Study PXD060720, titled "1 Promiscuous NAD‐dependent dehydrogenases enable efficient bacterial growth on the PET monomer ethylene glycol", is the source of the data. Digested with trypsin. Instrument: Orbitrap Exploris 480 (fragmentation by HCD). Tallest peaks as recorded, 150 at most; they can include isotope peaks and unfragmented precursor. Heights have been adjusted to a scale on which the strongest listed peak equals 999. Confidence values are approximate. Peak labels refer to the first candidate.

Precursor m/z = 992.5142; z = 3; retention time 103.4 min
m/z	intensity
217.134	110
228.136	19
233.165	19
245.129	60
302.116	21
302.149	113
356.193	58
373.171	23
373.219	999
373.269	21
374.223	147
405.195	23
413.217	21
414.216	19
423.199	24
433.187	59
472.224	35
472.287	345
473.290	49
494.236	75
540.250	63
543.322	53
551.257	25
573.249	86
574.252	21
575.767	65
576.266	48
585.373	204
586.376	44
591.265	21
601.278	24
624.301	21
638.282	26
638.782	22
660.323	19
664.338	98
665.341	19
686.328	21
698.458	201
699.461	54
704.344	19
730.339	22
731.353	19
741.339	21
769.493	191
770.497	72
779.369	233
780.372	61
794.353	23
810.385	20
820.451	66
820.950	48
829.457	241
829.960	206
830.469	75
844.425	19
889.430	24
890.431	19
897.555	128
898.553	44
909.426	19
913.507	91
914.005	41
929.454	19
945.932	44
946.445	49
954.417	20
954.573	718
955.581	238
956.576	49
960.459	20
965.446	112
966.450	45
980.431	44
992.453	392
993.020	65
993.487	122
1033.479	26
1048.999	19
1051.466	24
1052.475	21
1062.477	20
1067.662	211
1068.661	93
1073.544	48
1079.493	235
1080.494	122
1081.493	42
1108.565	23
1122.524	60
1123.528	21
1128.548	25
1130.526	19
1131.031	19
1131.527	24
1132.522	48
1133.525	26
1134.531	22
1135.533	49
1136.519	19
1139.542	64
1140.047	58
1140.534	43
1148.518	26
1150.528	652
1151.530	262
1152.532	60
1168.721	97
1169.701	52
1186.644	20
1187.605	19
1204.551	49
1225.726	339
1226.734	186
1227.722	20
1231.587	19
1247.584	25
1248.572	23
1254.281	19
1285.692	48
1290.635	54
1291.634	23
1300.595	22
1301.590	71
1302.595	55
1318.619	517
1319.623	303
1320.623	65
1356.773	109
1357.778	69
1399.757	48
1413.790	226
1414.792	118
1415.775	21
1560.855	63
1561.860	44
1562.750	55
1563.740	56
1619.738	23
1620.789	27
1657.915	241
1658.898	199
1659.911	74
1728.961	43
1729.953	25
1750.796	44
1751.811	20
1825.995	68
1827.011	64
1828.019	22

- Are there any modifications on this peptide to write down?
  No, nothing to report.

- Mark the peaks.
  373.219 -> y3; 472.287 -> y4; 585.373 -> y5; 698.458 -> y6; 769.493 -> y7; 897.555 -> y8; 954.573 -> y9; 1067.662 -> y10; 1168.721 -> y11; 1225.726 -> y12; 1356.773 -> y13; 1413.790 -> y14; 1560.855 -> y15; 1657.915 -> y16; 829.457 -> y16++; 1728.961 -> y17; 1825.995 -> y18; 913.507 -> y18++; 423.199 -> b4; 494.236 -> b5; 551.257 -> b6; 664.338 -> b7; 779.369 -> b8; 965.446 -> b9; 1079.493 -> b10; 540.250 -> b10++; 1150.528 -> b11; 575.767 -> b11++; 1247.584 -> b12; 624.301 -> b12++; 1318.619 -> b13; 1562.750 -> b15; 810.385 -> b16++; 1750.796 -> b17; 1139.542 -> b23++; 356.193 -> y3-NH3; 228.136 -> y4-NH3++; 820.451 -> y16-H2O++; 405.195 -> b4-H2O; 1062.477 -> b10-NH3; 1132.522 -> b11-H2O; 1300.595 -> b13-H2O; 1301.590 -> b13-NH3; 945.932 -> b19-H2O++; 1130.526 -> b23-H2O++; 217.134 -> internal PF-CO; 245.129 -> internal PF; 302.116 -> internal DW; 302.149 -> internal PFG; 413.217 -> internal PAPF; 433.187 -> internal PFGM; 601.278 -> internal PAPFGM; 374.223 -> y3 isotope; 473.290 -> y4 isotope; 576.266 -> b11++ isotope; 586.376 -> y5 isotope; 665.341 -> b7 isotope; 699.461 -> y6 isotope; 770.497 -> y7 isotope; 780.372 -> b8 isotope; 820.950 -> y16-H2O++ isotope; 829.960 -> y16++ isotope; 830.469 -> y16++ 2nd isotope; 898.553 -> y8 isotope; 914.005 -> y18++ isotope; 955.581 -> y9 isotope; 966.450 -> b9 isotope; 1068.661 -> y10 isotope; 1080.494 -> b10 isotope; 1081.493 -> b10 2nd isotope; 1131.031 -> b23-H2O++ isotope; 1131.527 -> b23-H2O++ 2nd isotope; 1133.525 -> b11-H2O isotope; 1134.531 -> b11-H2O 2nd isotope; 1140.047 -> b23++ isotope; 1151.530 -> b11 isotope; 1152.532 -> b11 2nd isotope; 1226.734 -> y12 isotope; 1302.595 -> b13-NH3 isotope; 1319.623 -> b13 isotope; 1320.623 -> b13 2nd isotope; 1357.778 -> y13 isotope; 1414.792 -> y14 isotope; 1561.860 -> y15 isotope; 1563.740 -> b15 isotope; 1729.953 -> y17 isotope; 1751.811 -> b17 isotope; 1827.011 -> y18 isotope; 1828.019 -> y18 2nd isotope

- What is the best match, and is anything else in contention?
  VADHAGLDWNAPAPFGMGTLGQALLVPTR (confident, 99%)

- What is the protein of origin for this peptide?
  Phosphoribosylformylglycinamidine cyclo-ligase (purM, A1B8Z8), residues 201 to 229.

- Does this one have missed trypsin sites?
  Zero missed sites.